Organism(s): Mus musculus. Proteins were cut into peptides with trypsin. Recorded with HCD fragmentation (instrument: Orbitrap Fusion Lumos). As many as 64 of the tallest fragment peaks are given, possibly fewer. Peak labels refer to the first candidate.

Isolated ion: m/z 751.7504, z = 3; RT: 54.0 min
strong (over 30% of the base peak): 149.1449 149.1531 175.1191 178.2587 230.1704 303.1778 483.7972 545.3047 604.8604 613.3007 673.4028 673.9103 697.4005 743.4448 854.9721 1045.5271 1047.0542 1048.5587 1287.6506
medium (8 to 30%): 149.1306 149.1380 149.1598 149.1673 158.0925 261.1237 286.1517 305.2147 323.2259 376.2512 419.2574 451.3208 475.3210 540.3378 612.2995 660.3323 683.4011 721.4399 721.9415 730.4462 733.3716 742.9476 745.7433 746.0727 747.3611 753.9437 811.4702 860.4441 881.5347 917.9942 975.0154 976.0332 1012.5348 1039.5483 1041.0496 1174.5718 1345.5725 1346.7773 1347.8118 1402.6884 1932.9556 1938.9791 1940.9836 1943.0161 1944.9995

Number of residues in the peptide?
The peptide has 14 residues.

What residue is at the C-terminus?
That is arginine (R).

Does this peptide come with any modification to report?
Yes, it is modified: a TMTpro tag on the N-terminus and a TMTpro tag on K2.

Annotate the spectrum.
175.1191 is y1, 303.1778 is y2, 545.3047 is y4, 660.3323 is y5, 747.3611 is y6, 860.4441 is y7, 1045.5271 is y9, 1174.5718 is y10, 1287.6506 is y11, 1402.6884 is y12, 917.9942 is y13 2+, 419.2574 is b1, 483.7972 is b3 2+, 540.3378 is b4 2+, 604.8604 is b5 2+, 697.4005 is b7 2+, 753.9437 is b8 2+, 854.9721 is b10 2+, 976.0332 is b12 2+, 158.0925 is y1-NH3, 286.1517 is y2-NH3, 745.7433 is precursor-H2O 3+, 746.0727 is precursor-NH3 3+, 305.2147 is whole tag

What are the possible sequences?
(tmtpro)-NK(tmtpro)DLEGQLSDLEQR (confidence 99%)

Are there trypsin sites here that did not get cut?
Missed after K2; count 1.

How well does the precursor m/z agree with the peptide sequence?
Calculation gives m/z 751.7492, hence an error of +1.6 ppm.